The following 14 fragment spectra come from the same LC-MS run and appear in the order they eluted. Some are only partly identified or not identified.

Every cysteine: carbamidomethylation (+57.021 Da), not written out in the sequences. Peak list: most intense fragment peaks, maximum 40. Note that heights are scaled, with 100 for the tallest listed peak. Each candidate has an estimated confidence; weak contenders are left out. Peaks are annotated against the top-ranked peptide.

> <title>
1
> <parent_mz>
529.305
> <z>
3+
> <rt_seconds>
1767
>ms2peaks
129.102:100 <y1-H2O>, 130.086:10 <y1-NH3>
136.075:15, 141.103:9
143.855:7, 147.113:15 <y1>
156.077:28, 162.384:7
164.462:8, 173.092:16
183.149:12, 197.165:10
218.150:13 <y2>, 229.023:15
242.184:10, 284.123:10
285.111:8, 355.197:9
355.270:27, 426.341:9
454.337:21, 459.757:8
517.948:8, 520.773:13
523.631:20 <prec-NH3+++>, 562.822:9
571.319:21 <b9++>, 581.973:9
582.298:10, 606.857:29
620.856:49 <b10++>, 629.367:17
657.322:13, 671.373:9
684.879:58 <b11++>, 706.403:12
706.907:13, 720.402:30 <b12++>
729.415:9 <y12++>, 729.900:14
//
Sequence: KRLDRLEETVQAK
Confidence: fairly confident
Calculated monoisotopic mass: 1584.8948 Da | Share of listed intensity explained: 46%

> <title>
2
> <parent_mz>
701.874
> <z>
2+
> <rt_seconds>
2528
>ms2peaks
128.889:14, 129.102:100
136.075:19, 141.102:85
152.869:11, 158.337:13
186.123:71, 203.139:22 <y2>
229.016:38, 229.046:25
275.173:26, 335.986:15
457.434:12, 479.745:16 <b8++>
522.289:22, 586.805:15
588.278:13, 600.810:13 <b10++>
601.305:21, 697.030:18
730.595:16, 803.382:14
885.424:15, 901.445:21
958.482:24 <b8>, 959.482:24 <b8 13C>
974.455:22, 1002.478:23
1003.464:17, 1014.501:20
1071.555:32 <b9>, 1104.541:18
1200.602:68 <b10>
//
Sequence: KKLQEESDLELA
Confidence: fairly confident
Calculated monoisotopic mass: 1401.7351 Da | Share of listed intensity explained: 23%

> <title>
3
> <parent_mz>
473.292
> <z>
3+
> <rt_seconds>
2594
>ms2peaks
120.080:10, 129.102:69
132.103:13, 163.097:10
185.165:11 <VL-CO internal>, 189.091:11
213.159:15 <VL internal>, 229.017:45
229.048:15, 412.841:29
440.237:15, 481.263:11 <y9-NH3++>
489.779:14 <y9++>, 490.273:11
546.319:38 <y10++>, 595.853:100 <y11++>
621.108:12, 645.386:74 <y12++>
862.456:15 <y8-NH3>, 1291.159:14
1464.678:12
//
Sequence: KVVLVLAGRYSGR
Confidence: fairly confident
Calculated monoisotopic mass: 1416.8565 Da | Share of listed intensity explained: 51%

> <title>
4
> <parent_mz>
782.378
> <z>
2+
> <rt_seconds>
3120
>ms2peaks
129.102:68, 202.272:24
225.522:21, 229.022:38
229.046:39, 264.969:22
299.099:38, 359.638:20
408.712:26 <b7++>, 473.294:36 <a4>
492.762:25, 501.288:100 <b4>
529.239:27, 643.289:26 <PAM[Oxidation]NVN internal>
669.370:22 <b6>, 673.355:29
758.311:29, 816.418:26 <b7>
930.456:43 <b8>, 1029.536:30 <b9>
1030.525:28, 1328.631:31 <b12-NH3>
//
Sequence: KLCVPAM[Oxidation]NVNDSVT
Confidence: fairly confident
Calculated monoisotopic mass: 1562.7433 Da | Share of listed intensity explained: 46%

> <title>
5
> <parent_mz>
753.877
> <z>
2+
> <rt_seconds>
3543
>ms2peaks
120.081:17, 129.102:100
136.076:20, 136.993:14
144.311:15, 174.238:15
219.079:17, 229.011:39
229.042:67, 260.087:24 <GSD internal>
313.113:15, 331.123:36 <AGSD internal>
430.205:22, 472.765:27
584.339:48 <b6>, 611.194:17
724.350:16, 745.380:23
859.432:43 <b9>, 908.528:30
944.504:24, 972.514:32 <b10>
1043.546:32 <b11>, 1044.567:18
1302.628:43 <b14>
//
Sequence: KADIGVAM[Oxidation]GIAGSDVS
Confidence: fairly confident
Calculated monoisotopic mass: 1505.7396 Da | Share of listed intensity explained: 34%

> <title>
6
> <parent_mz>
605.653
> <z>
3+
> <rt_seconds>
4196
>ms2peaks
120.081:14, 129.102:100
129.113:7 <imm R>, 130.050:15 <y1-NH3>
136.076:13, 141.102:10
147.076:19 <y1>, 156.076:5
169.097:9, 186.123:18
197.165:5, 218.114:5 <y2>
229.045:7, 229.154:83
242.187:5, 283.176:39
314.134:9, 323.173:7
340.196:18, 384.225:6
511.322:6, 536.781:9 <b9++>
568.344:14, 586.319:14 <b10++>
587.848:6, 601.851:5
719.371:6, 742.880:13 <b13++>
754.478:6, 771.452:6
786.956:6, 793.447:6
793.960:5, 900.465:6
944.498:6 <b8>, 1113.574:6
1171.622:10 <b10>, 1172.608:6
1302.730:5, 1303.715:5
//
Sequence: KCDLRSAIQVPTDLAQ
Confidence: fairly confident
Calculated monoisotopic mass: 1813.9356 Da | Share of listed intensity explained: 18%

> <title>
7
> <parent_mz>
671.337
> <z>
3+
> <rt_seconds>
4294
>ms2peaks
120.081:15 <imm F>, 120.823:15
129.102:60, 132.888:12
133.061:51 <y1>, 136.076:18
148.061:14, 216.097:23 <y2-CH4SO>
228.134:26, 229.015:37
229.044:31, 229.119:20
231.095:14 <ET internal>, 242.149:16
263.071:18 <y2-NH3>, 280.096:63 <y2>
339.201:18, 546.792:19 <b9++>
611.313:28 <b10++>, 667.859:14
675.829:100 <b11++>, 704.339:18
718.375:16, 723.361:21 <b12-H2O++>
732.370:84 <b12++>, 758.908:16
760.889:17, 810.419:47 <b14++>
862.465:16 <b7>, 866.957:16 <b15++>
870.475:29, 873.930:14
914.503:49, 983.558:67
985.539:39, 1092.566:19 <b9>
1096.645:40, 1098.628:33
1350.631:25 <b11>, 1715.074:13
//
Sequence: KFRSETITEEELVGLM[Oxidation]N
Confidence: confident
Calculated monoisotopic mass: 2010.9932 Da | Share of listed intensity explained: 47%

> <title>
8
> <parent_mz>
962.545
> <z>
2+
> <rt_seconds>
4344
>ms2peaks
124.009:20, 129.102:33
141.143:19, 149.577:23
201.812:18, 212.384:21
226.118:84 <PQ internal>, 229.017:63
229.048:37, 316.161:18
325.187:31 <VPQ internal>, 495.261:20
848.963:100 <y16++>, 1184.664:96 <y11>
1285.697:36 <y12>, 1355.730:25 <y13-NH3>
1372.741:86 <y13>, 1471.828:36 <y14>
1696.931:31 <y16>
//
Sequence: KVPQVSTPTLVEVSRNLG
Confidence: fairly confident
Calculated monoisotopic mass: 1923.0789 Da | Share of listed intensity explained: 66%

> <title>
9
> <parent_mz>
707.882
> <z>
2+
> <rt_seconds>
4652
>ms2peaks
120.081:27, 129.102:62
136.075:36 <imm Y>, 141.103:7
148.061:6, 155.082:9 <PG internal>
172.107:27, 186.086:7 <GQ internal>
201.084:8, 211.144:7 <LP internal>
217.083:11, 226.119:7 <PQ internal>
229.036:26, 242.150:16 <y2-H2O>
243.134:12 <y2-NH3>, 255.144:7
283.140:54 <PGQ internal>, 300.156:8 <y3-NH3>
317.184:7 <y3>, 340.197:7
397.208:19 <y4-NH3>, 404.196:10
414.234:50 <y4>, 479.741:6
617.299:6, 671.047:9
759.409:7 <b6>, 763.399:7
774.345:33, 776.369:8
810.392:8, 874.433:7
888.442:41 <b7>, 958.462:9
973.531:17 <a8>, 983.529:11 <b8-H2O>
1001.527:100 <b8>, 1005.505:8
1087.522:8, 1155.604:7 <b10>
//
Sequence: KPQYLEELPGQL
Confidence: fairly confident
Calculated monoisotopic mass: 1413.7504 Da | Share of listed intensity explained: 58%

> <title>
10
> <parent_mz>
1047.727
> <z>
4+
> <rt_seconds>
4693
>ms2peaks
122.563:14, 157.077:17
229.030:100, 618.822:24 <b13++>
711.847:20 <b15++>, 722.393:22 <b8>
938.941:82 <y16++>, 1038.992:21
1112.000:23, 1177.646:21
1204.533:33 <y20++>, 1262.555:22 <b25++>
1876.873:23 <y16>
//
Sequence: KASAGHAVSIAQDDAGADDWETDPDFVNDVSEKEQRWGA
Confidence: tentative

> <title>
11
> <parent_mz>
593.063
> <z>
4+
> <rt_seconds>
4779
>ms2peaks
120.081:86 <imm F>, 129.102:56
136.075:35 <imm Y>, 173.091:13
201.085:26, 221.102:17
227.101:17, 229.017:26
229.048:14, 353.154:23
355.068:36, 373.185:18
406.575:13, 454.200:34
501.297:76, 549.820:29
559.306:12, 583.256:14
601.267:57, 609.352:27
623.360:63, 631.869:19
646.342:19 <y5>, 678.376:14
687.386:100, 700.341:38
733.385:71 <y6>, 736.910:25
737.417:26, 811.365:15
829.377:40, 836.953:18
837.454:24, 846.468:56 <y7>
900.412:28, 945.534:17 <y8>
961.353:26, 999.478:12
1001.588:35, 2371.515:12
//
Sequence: KEKFSQLAEAYEVLSDEVKR
Confidence: tentative

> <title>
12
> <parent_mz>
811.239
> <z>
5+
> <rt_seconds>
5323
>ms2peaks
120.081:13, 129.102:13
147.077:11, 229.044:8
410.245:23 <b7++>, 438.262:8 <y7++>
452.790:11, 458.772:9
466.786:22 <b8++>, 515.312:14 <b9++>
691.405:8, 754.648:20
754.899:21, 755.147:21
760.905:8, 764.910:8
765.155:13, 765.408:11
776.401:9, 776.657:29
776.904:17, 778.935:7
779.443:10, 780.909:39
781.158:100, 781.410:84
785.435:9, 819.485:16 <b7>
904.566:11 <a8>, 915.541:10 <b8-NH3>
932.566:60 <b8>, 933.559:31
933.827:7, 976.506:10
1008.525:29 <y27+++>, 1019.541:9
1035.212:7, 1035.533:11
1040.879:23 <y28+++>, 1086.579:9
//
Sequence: KLIQHAQIPPEDSEIITNM[Oxidation]AHLGVPIVTDSTLRRRS
Confidence: tentative

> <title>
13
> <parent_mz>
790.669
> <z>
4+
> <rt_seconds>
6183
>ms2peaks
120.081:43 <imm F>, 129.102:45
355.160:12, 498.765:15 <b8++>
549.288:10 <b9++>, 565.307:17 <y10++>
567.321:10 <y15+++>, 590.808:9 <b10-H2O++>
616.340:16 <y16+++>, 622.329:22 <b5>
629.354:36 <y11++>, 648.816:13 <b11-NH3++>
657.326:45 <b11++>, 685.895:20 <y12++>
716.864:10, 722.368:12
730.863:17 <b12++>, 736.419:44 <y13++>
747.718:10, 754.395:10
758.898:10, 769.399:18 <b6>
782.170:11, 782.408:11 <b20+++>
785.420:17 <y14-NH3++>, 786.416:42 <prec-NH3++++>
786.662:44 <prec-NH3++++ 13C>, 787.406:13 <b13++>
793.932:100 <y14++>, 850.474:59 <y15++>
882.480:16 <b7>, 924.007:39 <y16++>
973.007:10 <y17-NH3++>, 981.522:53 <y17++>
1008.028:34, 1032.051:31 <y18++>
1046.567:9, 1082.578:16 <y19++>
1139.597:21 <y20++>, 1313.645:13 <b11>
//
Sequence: KLNEHFLNTTDFLDTIKSNLDRALGRQ
Confidence: confident
Calculated monoisotopic mass: 3158.6473 Da | Share of listed intensity explained: 83%

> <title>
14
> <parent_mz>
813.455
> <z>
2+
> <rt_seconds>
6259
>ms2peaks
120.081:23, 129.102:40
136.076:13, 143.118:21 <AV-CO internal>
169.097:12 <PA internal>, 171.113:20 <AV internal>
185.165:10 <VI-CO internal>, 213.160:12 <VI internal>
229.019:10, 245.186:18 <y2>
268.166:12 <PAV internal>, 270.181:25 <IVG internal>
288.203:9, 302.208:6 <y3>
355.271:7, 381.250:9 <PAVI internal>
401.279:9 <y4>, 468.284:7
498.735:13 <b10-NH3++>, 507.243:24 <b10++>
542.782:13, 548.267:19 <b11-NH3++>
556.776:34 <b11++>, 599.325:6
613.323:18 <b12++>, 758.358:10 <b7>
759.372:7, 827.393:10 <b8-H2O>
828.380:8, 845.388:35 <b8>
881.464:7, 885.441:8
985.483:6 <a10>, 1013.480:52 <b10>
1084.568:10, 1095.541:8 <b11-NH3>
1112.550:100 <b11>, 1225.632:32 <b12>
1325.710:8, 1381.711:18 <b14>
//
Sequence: KNAGNCLSPAVIVGLL
Confidence: fairly confident
Calculated monoisotopic mass: 1624.8971 Da | Share of listed intensity explained: 75%

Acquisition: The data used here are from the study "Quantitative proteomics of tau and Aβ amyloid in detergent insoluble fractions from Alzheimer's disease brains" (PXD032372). Origin (species): Homo sapiens. Sample conditions: material: frontal cortex; clinical group: Alzheimer's disease. The protease used was Lys-N. Note that the data were acquired on Orbitrap Eclipse with HCD fragmentation.